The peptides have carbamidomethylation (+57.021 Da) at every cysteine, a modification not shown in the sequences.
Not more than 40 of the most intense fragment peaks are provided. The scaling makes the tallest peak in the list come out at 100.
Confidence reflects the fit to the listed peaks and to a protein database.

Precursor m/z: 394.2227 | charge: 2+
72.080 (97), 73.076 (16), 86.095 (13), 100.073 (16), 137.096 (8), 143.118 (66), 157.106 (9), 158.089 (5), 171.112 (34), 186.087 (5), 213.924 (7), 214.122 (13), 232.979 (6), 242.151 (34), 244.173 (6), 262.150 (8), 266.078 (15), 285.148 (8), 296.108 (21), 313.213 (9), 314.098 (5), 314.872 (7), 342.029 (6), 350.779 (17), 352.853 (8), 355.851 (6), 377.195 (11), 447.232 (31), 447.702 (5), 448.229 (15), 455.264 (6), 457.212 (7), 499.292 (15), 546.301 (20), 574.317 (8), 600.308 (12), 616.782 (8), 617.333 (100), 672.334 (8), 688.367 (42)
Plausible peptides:
1. VAAVNASR: 0.90
Elemental formula: C32H58N12O11
Monoisotopic mass: 786.4348 Da
Error: -5.0 ppm
Cleavages seen: 6 of 7
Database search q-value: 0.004
From protein: Aspartate aminotransferase (L484_014455, W9QJN2)
Residues: 58-65
Observed mass: 786.431 Da
Cleavage: one end was not made by the enzyme
Residues the ladder does not order: S7-R8
Peaks accounted for: 72.080 imm. V; 143.118 a2; 171.112 b2; 186.087 internal NA; 242.151 b3; 262.150 y2; 447.232 y4; 455.264 b5; 546.301 y5; 600.308 y6-NH3; 617.333 y6; 688.367 y7

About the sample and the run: The sample derives from Morus alba. Sample details: material: suspension culture cells; extract: total protein, phenol extraction, tryptic digest; time: 24 h. Proteolysis: trypsin. Instrument: 6550 iFunnel Q-TOF LC/MS; fragmentation: CID.